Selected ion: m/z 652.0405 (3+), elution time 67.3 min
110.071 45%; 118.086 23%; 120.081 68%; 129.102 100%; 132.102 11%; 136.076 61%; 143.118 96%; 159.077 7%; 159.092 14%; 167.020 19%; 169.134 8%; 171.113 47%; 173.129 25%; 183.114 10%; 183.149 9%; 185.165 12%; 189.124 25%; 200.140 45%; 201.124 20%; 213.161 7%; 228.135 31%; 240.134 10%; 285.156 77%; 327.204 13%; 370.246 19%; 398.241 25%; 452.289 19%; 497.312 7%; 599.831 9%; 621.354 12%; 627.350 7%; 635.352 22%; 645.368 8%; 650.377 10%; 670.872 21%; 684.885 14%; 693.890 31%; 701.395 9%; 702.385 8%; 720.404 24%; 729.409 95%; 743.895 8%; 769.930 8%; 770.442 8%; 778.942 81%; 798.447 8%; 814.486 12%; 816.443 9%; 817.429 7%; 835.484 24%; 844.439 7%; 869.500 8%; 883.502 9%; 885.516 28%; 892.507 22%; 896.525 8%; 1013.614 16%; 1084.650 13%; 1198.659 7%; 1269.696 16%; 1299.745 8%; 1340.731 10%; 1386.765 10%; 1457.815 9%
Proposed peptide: GLNLVASGGTAKALRDAGLAV (near certain, 99%)
Modifications: none
Theoretical neutral mass: 1953.1007 Da
Error: -0.5 ppm
Explained intensity: 59%
Bonds covered: 14 of 20
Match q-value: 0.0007
Protein's organism: Homo sapiens
Observed mass: 1953.100 Da
Stretches of unproven order: G1-L2, G8-T10, R15-A17, G18-L19
Annotation:
118.09  y1
143.12  a2
159.08  int AS
171.11  b2
185.17  int LV-CO
189.12  y2
200.14  int AK
213.16  int LV
228.14  int LN
285.16  b3
327.20  int NLV
370.25  a4
398.24  b4
497.31  b5
650.38  y14^2+
684.89  y15-H2O^2+
693.89  y15^2+
701.40  y7
720.40  y16-H2O^2+
729.41  y16^2+
778.94  y17^2+
798.45  b17^2+
814.49  y8
835.48  y18^2+
883.50  b19^2+
885.52  y9
892.51  y19^2+
1013.61  y10
1084.65  y11
1299.75  y14
1386.77  y15
1457.82  y16

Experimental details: Species in the dataset: Escherichia coli and Homo sapiens. Experimental condition: strain: A549; material: cells. Digestion: none; peptides measured without protease treatment. Acquisition details: instrument Orbitrap Exploris 480, fragmentation HCD.